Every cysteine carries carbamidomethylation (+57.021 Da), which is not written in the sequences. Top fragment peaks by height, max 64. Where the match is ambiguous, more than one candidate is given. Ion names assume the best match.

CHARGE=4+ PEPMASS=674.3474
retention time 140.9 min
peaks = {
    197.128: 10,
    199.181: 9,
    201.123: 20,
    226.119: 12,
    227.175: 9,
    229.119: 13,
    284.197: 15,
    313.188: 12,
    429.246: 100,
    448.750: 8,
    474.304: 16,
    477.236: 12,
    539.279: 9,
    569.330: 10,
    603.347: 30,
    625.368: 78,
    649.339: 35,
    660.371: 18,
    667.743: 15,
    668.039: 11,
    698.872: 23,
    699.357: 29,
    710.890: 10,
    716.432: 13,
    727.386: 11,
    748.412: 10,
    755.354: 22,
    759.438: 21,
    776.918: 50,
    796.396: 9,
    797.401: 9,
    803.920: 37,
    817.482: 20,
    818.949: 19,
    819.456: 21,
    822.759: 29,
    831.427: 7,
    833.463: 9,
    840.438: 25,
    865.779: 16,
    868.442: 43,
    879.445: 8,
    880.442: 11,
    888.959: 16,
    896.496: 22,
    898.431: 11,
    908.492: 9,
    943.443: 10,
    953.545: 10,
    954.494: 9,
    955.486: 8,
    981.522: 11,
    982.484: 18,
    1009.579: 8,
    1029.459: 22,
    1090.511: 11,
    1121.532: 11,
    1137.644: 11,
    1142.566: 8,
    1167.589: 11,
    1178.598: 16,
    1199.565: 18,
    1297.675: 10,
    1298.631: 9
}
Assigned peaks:
ion	m/z
y4	474.30
y6	660.37
y7	759.44
y8	896.50
y8++	448.75
y9	1009.58
y11	1137.64
y11++	569.33
y12	1297.68
y12++	649.34
y13++	698.87
y14++	748.41
y15++	776.92
y16++	833.46
y23+++	822.76
y24+++	865.78
b2	229.12
b8	898.43
b9	1029.46
b10	1142.57
b11	1199.57
b12	1298.63
b13++	699.36
a2	201.12
Top candidate: VQ[+0.9840]AERPDTMLGVVCGALHVADVSLR
Est. probability: 0.99
Modified residues: deamidation on Q2; Calculated mass: 2693.3629 Da; Precursor mass error: -0.9 ppm; Share of listed intensity explained: 37%; Backbone bonds with an ion: 14 of 24; Taxon: Homo sapiens; Precursor neutral mass: 2693.360 Da

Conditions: In terms of species, the sample is from Homo sapiens. The sample: run type: fraction series; material: cell lysate tryptic digest; method: 2D SCX-RP UHPLC-MS/MS, long gradients; fraction: SCX 100 mM salt step. Proteins were proteolysed with trypsin. Fragmentation method: HCD.